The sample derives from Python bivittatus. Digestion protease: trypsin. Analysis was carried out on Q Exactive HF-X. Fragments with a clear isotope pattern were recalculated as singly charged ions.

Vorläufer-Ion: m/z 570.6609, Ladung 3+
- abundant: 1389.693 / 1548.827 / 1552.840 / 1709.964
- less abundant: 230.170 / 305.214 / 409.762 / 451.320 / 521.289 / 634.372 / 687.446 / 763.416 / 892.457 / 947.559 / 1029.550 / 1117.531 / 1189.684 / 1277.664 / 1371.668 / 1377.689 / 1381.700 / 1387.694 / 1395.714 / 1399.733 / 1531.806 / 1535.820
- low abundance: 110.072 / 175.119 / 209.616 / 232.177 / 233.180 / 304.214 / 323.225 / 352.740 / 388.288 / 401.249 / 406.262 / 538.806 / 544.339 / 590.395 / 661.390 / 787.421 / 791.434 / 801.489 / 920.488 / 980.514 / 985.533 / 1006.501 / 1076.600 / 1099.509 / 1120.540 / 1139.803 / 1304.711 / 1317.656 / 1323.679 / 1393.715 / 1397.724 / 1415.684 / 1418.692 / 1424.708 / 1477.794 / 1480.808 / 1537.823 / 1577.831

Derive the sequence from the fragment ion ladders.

The precursor at m/z 570.6609, charge 3+, has a neutral mass of 1708.961 Da.

y series, read from the C-terminus, starting from water plus a proton (19.018):
y1 451.320: +432.302 = K(+304.21)
y(n) 947.559: +496.239 = an unassigned stretch
y(n) 1076.600: +129.041 = E
y(n) 1189.684: +113.084 = L/I
y(n) 1304.711: +115.027 = D
Between the last y ion and the whole peptide (MH+): 405.26 = T with the terminal +304.21

The b-ion series, read from the N-terminus, with a start of 1.007 (one proton):
b1 406.262: +405.255 = T with the terminal +304.21
b2 521.289: +115.027 = D
b3 634.372: +113.083 = L/I
b4 763.416: +129.044 = E
b5 892.457: +129.041 = E
b6 1006.501: +114.044 = N
MH+ less water exceeds the last b ion by 685.46, corresponding to an unassigned stretch

From b 1006.501, y 451.320 and the neutral mass: 253.15 = tentatively P + R, order unknown

That gives [TMTpro]-TDLEEN{253.15}K[TMTpro]; these steps do not settle the rest. Read L as L or I.

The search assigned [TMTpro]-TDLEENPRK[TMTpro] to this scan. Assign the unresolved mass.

Gap 253.15 -> PR (253.154)
Peptide mass: 1708.960 Da (calculated).

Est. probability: 99%
Assignments: {"1709.964": "p", "521.289": "b2", "1189.684": "y7", "687.446": "y3-NH3", "451.320": "y1", "305.214": "cleaved tag", "892.457": "b5", "763.416": "b4", "947.559": "y5", "634.372": "b3", "409.762": "y4 2+", "1006.501": "b6", "1304.711": "y8", "538.806": "y6 2+", "352.740": "y3 2+", "401.249": "y4-NH3 2+", "406.262": "b1", "1076.600": "y6", "801.489": "y4-NH3", "304.214": "y2 2+", "590.395": "y2-NH3"}